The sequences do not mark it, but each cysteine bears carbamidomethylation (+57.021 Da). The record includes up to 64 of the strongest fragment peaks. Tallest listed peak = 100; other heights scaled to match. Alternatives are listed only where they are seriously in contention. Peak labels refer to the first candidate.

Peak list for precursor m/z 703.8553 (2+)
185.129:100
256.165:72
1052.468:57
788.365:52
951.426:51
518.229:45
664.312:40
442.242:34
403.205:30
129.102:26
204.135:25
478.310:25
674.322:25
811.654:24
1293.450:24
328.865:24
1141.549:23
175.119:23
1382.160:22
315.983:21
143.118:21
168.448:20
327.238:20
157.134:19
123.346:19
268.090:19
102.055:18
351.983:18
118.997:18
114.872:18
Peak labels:
157.134 a2
175.119 y1
185.129 b2
256.165 b3
403.205 y3
518.229 y4
674.322 y6
788.365 y7
951.426 y8
1052.468 y9
Suggested sequence: LAAVTYNGVDNNR, 99%
Elemental formula: C59H95N19O21; Theoretical neutral mass: 1405.6950 Da; Precursor mass error: +0.8 ppm; Explained intensity: 51%; Backbone bonds with an ion: 9 of 12; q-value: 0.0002; Taxon: Sparus aurata; Residues the ladder does not order: L1-A2, G8-V9

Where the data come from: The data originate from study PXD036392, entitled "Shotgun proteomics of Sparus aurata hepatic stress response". This one is from Sparus aurata. Recorded for this sample: material: liver; trial: hypoxia; time: 48 h. Peptides were produced with trypsin as the protease. The mass spectrometer was Q Exactive.